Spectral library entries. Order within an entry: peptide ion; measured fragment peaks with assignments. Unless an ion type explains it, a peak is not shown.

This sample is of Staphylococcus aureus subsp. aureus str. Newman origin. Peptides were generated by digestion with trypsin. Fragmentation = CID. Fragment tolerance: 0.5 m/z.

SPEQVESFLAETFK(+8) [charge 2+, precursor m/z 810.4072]
296.26 = 29 b_3-H2O; 314.25 = 42 b_3; 403.30 = 84 y_3
424.28 = 32 b_4-H2O; 442.21 = 114 b_4; 513.41 = 62 a_5
514.42 = 70 y_4-H2O; 523.38 = 45 b_5-H2O; 524.40 = 49 b_5-NH3
532.42 = 108 y_4; 541.28 = 220 b_5; 542.30 = 33 b_5 M+1
603.40 = 241 y_5; 604.44 = 30 y_5 M+1; 652.44 = 52 b_6-H2O
670.53 = 121 b_6; 716.51 = 224 y_6; 717.58 = 26 y_6 M+1
757.45 = 48 b_7; 767.04 = 111 y_13++; 801.54 = 30 precursor-H2O++
863.59 = 182 y_7; 886.51 = 45 b_8-H2O; 904.61 = 37 b_8
950.64 = 536 y_8; 951.70 = 71 y_8 M+1; 1017.62 = 83 b_9
1018.67 = 27 b_9 M+1; 1061.76 = 83 y_9-H2O; 1070.62 = 57 b_10-H2O
1079.69 = 1000 y_9; 1080.63 = 147 y_9 M+1; 1088.74 = 65 b_10
1178.79 = 436 y_10; 1179.79 = 85 y_10 M+1; 1199.77 = 22 b_11-H2O
1217.71 = 70 b_11; 1288.84 = 25 y_11-H2O; 1289.85 = 45 y_11-NH3
1300.77 = 22 b_12-H2O; 1306.83 = 157 y_11; 1307.88 = 35 y_11 M+1
1435.96 = 73 y_12
Est. probability: 0.99

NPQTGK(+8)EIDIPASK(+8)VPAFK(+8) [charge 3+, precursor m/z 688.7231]
470.36 = 119 y_4; 480.96 = 740 y_9++; 496.44 = 119 b_9++
537.41 = 1000 y_10++; 544.10 = 93 b_10-H2O++; 552.82 = 56 b_10++
569.48 = 91 y_5; 650.82 = 545 y_18+++; 671.61 = 133 b_13-H2O++
705.59 = 53 y_6; 748.65 = 52 b_14++; 792.62 = 151 y_7
797.99 = 60 b_15++; 812.64 = 144 y_15++; 863.37 = 350 y_16++
927.28 = 81 y_17++; 955.75 = 84 b_18++; 960.72 = 537 y_9
961.65 = 154 y_9 M+1; 974.56 = 110 b_9-NH3; 975.82 = 59 y_18++
991.62 = 503 b_9; 992.74 = 82 b_9 M+1; 1104.73 = 264 b_10
1105.81 = 87 b_10 M+1
Est. probability: 0.99

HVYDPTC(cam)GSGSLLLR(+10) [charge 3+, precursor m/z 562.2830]
411.42 = 439 y_3; 486.79 = 822 y_9++; 500.33 = 248 b_9-H2O++
509.36 = 716 b_9++; 515.25 = 380 b_4; 524.50 = 302 y_4
611.47 = 328 y_5; 637.92 = 301 b_12++; 668.55 = 614 y_6
713.50 = 1000 b_6; 714.51 = 261 b_6 M+1; 725.14 = 317 y_13++
755.61 = 299 y_7; 812.62 = 469 y_8
Est. probability: 0.99

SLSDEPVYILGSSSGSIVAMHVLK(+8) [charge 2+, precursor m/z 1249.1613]
504.35 = 113 y_4 or a_5; 635.37 = 58 y_5; 706.60 = 189 y_6
710.23 = 99 b_7-H2O; 804.44 = 90 y_16++; 805.45 = 226 y_7
806.28 = 56 y_7 M+1; 873.55 = 135 b_8-H2O; 876.53 = 59 y_17-H2O++
891.69 = 96 b_8; 918.57 = 87 y_8; 983.92 = 538 y_19++
986.66 = 198 b_9-H2O; 1004.77 = 106 b_9; 1005.59 = 147 y_9
1039.14 = 55 y_20-H2O++; 1047.97 = 88 y_20++; 1062.67 = 128 y_10
1117.62 = 111 b_10; 1149.46 = 497 y_22++ or y_11; 1157.69 = 59 b_11-NH3
1236.80 = 206 y_12; 1237.80 = 123 y_12 M+1; 1323.79 = 365 y_13
1324.95 = 184 y_13 M+1; 1362.76 = 80 y_14-H2O; 1380.83 = 966 y_14
1381.91 = 554 y_14 M+1; 1476.08 = 68 y_15-H2O; 1492.90 = 133 b_15
1493.93 = 1000 y_15; 1494.97 = 480 y_15 M+1; 1588.88 = 65 y_16-H2O
1607.09 = 376 y_16; 1608.09 = 247 y_16 M+1; 1770.19 = 306 y_17
1771.18 = 208 y_17 M+1; 1966.19 = 101 y_19; 1967.34 = 121 y_19 M+1
Est. probability: 0.99

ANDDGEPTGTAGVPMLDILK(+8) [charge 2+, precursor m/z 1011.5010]
584.17 = 81 b_6-H2O; 602.26 = 118 b_6; 711.05 = 95 y_14++
837.57 = 941 y_7; 852.52 = 62 y_17-H2O++; 861.47 = 96 y_17++
918.66 = 148 y_8-H2O; 958.31 = 98 b_10; 975.59 = 561 y_9-H2O
993.52 = 599 y_9; 994.54 = 67 y_9 M+1; 1029.57 = 59 b_11
1064.69 = 170 y_10; 1086.49 = 63 b_12; 1165.86 = 66 y_11
1167.52 = 238 b_13-H2O; 1168.65 = 158 b_13-H2O M+1; 1185.55 = 443 b_13
1186.54 = 63 b_13 M+1; 1222.80 = 194 y_12; 1402.88 = 121 y_14-H2O
1420.91 = 1000 y_14; 1508.76 = 139 b_16-H2O
Est. probability: 0.99